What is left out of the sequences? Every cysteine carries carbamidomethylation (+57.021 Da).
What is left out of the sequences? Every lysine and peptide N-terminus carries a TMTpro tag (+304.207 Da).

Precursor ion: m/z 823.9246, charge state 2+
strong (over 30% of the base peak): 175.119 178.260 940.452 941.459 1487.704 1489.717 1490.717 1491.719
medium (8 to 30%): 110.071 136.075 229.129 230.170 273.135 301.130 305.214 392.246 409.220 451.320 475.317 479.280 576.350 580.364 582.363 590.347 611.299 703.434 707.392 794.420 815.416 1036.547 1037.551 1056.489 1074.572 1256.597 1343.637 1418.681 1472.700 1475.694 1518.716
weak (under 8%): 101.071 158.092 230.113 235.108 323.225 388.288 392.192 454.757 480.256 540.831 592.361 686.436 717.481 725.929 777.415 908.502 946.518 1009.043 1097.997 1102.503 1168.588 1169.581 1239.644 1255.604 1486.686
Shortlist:
- SSLDSIEMAYAR	confident
Mods: only the fixed ones
Elemental formula: C64[13C]7H116N16[15N]2O24S
Precursor error: +2.4 ppm
Residues whose order the peaks leave open: I6-E7, Y10-A11
Ion assignments:
175.119	y1+
409.220	y3+
480.256	y4+
611.299	y5+
940.452	y8+
1255.604	y11+
392.246	b1+
479.280	b2+
592.361	b3+
707.392	b4+
794.420	b5+
1036.547	b7+
158.092	y1-NH3+
229.129	y2-NH3+
392.192	y3-NH3+
815.416	prec-NH3++
136.075	Y immonium
305.214	cleaved tag
1037.551	b7+ iso1

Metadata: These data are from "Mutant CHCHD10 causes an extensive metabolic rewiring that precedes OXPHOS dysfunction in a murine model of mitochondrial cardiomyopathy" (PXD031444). Taxonomy: Mus musculus. Heart tissue was minced, homogenized and lysed in 9 M urea, 50 mM Tris pH 8 with phosphatase and protease inhibitors. LC-MS/MS was run on an Orbitrap Fusion Lumos. Recorded for this sample: material: heart. Enzymatic digestion was performed using trypsin. Fragment spectra were generated by HCD and measured on Orbitrap Fusion Lumos.